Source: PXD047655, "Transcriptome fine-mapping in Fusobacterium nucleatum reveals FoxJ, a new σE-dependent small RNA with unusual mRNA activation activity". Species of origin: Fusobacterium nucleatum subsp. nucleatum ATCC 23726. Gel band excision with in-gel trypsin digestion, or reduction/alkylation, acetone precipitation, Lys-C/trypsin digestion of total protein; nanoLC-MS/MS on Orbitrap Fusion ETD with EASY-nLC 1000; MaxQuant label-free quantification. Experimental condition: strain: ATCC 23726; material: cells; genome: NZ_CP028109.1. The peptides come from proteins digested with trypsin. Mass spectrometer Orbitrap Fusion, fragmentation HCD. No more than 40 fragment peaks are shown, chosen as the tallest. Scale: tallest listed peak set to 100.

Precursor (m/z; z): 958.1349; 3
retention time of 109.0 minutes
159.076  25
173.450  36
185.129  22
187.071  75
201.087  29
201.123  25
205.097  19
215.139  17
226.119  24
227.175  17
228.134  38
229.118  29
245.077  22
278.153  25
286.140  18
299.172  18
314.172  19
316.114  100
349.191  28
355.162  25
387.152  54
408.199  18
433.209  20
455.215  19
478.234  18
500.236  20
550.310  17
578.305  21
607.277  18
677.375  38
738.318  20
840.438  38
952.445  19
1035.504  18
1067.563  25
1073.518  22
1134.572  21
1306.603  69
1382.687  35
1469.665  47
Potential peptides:
  ADEALNIGLVNH[+57.0215]VYPQETLMEEAMK 0.65
  another sequence or form 0.35
Precursor neutral mass: 2871.383 Da
Peak labels: 159.08 -> a2 | 185.13 -> internal-AL | 187.07 -> b2 | 201.09 -> internal-EA | 215.14 -> internal-TL | 226.12 -> internal-PQ | 228.13 -> internal-LN | 245.08 -> internal-DE | 278.15 -> y2 | 299.17 -> internal-ALN | 314.17 -> internal-EAL | 316.11 -> b3 | 349.19 -> y3 | 355.16 -> internal-PQE | 387.15 -> b4 | 408.20 -> internal-VNH[+57.0215] | 478.23 -> y4 | 500.24 -> b5 | 607.28 -> y5 | 738.32 -> y6 | 952.45 -> y8 | 1073.52 -> y18^2 | 1306.60 -> y11 | 1469.67 -> y12